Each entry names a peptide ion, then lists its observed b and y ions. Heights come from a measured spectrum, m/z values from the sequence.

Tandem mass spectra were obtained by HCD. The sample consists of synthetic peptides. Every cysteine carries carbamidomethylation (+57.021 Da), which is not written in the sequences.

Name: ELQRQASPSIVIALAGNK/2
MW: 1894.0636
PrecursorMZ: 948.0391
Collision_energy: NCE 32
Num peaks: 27
147.11 18 y1
243.13 9 b2
261.16 33 y2
318.18 95 y3
389.21 96 y4
499.26 7 b9^2+
502.30 46 y5
527.29 19 b4
555.80 42 b10^2+
573.34 54 y6
605.33 100 b11^2+
661.88 47 b12^2+
686.42 32 y7
697.39 58 b13^2+
726.39 23 b6
785.49 19 y8
813.42 51 b7
883.52 5 y17^2+
997.51 14 b9
1082.66 25 y11
1110.59 47 b10
1169.69 7 y12
1209.66 56 b11
1322.74 32 b12
1393.78 35 b13
1506.86 25 b14
1577.90 19 b15

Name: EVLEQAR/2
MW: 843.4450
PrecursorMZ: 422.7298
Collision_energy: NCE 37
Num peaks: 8
175.12 100 y1
229.12 9 b2
246.16 16 y2
252.13 3 y4^2+
374.21 33 y3
503.26 48 y4
616.34 52 y5
715.41 4 y6

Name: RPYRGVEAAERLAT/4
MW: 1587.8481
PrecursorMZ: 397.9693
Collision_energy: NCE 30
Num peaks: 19
120.07 32 y1
191.10 2 y2
287.17 4 b4^2+
315.68 5 b5^2+
365.21 18 b6^2+
417.22 2 b3
429.23 100 b11^3+
429.73 76 b7^2+
430.73 7 y8^2+
460.29 10 y4
465.25 40 b8^2+
466.92 24 b12^3+
490.60 26 b13^3+
500.77 10 b9^2+
565.29 12 b10^2+
589.33 24 y5
643.34 3 b11^2+
660.37 8 y6
699.88 2 b12^2+

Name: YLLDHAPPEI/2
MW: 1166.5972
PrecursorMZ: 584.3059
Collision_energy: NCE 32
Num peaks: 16
132.10 34 y1
277.15 24 b2
357.18 6 b6^2+
358.20 23 y3
405.71 12 b7^2+
454.24 4 b8^2+
455.25 100 y4
505.27 3 b4
526.29 7 y5
642.32 11 b5
713.36 66 b6
778.37 4 y7
810.41 19 b7
891.46 22 y8
1004.54 5 y9
1036.51 21 b9

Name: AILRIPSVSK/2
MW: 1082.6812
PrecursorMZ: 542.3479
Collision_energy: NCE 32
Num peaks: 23
147.11 50 y1
185.13 16 b2
234.14 100 y2
298.21 2 b3
332.73 2 b6^2+
333.21 9 y3
376.24 4 b7^2+
393.75 1 y7^2+
420.25 5 y4
425.78 2 b8^2+
450.29 9 y8^2+
454.31 19 b4
469.30 5 b9^2+
506.83 6 y9^2+
517.30 23 y5
567.40 22 b5
630.38 6 y6
664.45 2 b6
751.48 46 b7
786.48 7 y7
850.55 81 b8
899.57 23 y8
937.58 42 b9

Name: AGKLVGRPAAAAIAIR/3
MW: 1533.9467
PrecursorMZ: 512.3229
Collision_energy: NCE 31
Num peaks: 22
129.07 2 b2
175.12 8 y1
257.16 7 b3
341.72 2 b7^2+
359.24 3 y3
370.24 16 b4
427.27 2 y9^2+
461.29 1 b10^2+
469.31 3 b5
472.32 3 y4
496.80 3 b11^2+
505.32 1 y10^2+
532.32 3 b12^2+
533.83 38 y11^2+
543.36 4 y5
583.36 87 y12^2+
614.40 3 y6
639.90 100 y13^2+
685.44 2 y7
703.95 4 y14^2+
732.46 4 y15^2+
853.53 7 y9

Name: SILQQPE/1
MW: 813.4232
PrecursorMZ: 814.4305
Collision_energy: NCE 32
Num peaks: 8
148.06 29 y1
201.12 100 b2
245.11 93 y2
314.21 69 b3
373.17 19 y3
442.27 77 b4
501.23 5 y4
570.32 60 b5

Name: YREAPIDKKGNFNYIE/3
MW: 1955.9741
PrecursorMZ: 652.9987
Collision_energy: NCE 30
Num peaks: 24
148.06 47 y1
260.63 3 b4^2+
261.14 36 y2
309.16 45 b5^2+
320.17 3 b2
365.70 6 b6^2+
423.21 5 b7^2+
424.21 2 y3
449.21 5 b3
520.25 39 b4
556.79 2 y9^2+
579.82 2 b10^2+
617.30 5 b5
636.84 6 b11^2+
710.37 13 b12^2+
719.37 3 y12^2+
730.39 14 b6
767.39 47 b13^2+
845.42 29 b7
848.93 100 b14^2+
897.46 3 y15^2+
905.47 14 b15^2+
973.51 5 b8
1101.61 1 b9

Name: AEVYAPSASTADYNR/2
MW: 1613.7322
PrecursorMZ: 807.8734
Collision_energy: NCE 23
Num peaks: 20
201.09 8 b2
300.16 17 b3
452.23 2 y3
463.22 13 b4
534.26 37 b5
541.25 16 y10^2+
567.25 2 y4
576.77 8 y11^2+
631.31 1 b6
638.29 2 y5
658.30 6 y12^2+
707.83 6 y13^2+
739.34 2 y6
789.38 3 b8
826.37 7 y7
897.41 3 y8
984.44 3 y9
1081.49 100 y10
1152.53 17 y11
1315.59 8 y12

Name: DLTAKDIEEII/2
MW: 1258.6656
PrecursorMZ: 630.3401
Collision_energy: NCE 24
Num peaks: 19
132.10 17 y1
229.12 25 b2
245.19 20 y2
330.17 4 b3
374.23 2 y3
401.20 1 b4
443.73 4 b8^2+
503.27 1 y4
508.25 27 b9^2+
529.30 2 b5
564.79 5 b10^2+
644.33 2 b6
757.41 5 b7
859.48 1 y7
886.45 11 b8
930.51 2 y8
1015.49 100 b9
1031.56 10 y9
1128.58 16 b10

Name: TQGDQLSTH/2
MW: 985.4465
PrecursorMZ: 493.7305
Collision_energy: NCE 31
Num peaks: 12
156.08 100 y1
230.11 44 b2
257.12 15 y2
287.14 3 b3
344.16 32 y3
402.16 2 b4
443.21 6 y8^2+
457.24 15 y4
585.30 10 y5
700.33 5 y6
757.35 85 y7
885.41 2 y8

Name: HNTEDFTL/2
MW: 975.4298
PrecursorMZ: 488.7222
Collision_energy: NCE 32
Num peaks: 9
132.10 66 y1
233.15 35 y2
252.11 45 b2
353.16 9 b3
423.17 7 b7^2+
482.20 16 b4
597.23 100 b5
744.29 49 b6
845.34 7 b7

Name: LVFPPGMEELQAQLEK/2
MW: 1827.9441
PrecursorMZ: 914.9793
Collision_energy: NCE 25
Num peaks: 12
213.16 8 b2
360.23 3 b3
389.24 1 y3
457.28 1 b4
588.34 1 y5
686.84 4 y12^2+
735.37 100 y13^2+
808.90 24 y14^2+
1087.56 1 y9
1275.62 1 y11
1372.68 8 y12
1469.73 7 y13